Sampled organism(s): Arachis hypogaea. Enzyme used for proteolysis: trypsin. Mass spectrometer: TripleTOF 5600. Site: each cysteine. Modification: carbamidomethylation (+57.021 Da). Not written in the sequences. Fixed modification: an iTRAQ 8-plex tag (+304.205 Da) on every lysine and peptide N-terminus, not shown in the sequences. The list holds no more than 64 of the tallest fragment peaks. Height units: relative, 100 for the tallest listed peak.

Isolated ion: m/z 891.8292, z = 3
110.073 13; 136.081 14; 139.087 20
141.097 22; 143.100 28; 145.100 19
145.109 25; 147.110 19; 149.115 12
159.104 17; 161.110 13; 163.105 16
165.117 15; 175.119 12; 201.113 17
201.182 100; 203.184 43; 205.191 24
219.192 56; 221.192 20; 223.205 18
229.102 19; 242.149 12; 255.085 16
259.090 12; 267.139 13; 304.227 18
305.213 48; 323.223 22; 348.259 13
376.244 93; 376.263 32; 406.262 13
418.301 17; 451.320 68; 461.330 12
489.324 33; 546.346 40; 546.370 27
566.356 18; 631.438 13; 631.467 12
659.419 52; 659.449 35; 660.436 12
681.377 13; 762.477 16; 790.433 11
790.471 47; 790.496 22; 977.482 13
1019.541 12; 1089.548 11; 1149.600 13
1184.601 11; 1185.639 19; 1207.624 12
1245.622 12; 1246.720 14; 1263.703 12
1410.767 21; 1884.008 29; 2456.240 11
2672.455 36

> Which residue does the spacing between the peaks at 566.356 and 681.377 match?
Here the gap is 115.021, a match for aspartate (D) with its residue mass of 115.027.

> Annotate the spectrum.
451.320,y1 +K
566.356,y2 +D
681.377,y3 +D
1884.008,y11
1149.600,y15++
376.244,b1 +A
489.324,b2 +I
546.346,b3 +G
659.449,b4 +L
790.471,b5 +M
1410.767,y7-NH3
348.259,a1
461.330,a2
631.438,a4
762.477,a5
305.213,whole tag

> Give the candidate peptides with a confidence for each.
AIGLMPMIDQGEKDDK [99%]

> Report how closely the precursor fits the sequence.
theoretical_mz=891.8288; error=+0.5 ppm.

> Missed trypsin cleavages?
The peptide has 1, after K13.